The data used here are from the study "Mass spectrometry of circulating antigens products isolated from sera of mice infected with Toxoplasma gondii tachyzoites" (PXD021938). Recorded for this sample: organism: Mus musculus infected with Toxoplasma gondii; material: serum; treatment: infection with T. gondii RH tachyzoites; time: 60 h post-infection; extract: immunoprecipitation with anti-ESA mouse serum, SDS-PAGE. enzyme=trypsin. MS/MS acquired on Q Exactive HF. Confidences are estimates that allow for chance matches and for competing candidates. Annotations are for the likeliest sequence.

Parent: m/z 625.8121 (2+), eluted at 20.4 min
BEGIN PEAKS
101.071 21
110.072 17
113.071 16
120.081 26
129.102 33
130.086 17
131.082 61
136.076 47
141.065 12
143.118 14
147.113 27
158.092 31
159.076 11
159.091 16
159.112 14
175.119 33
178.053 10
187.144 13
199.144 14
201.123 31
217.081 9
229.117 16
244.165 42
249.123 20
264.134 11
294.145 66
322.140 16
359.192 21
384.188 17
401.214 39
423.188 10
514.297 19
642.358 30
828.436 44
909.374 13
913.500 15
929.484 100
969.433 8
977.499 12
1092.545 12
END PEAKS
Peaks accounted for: y(1) +R = 175.119 | y(3) +PE = 401.214 | y(4) +I = 514.297 | y(5) +Q = 642.358 | y(6) +W = 828.436 | y(7) +T = 929.484 | y(8) +Y = 1092.545 | b(1) +[+57.0215]-T = 159.076 | b(2) +Y = 322.140 | b(3) +T = 423.188 | y(1)-NH3 = 158.092 | y(3)-NH3 = 384.188 | a(1) = 131.082 | a(2) = 294.145 | immonium Q = 101.071 | immonium Y = 136.076 | immonium W = 159.091
Peptide: [+57.0215]-TYTWQIPER
Assignment confidence: likely, 80%